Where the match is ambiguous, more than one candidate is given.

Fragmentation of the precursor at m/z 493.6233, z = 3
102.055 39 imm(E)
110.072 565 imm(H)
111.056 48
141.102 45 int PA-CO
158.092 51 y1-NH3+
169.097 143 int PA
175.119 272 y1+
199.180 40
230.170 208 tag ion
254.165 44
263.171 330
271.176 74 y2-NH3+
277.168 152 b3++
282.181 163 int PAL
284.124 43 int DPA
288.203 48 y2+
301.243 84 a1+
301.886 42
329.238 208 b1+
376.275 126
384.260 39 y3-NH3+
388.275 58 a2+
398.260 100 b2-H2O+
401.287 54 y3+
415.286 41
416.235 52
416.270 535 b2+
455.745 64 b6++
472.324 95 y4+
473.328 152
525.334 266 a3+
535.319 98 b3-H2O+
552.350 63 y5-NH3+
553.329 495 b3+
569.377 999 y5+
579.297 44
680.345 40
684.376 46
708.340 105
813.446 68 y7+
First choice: [TMT6plex]-VSHIEDPALIR
Chance of being right: 0.99
Could also be: nothing close
Modified residues: a TMT 6/10/11-plex tag on the N-terminus
Error: +1.7 ppm
Share of listed intensity explained: 82%
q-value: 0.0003

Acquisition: The sample was prepared from Mus musculus. Sample details: material: heart; mixed conditions: sexes and strains or genotypes in one TMT set; fraction: 3. The protease used was trypsin. Note that the data were acquired on Q Exactive HF with HCD fragmentation.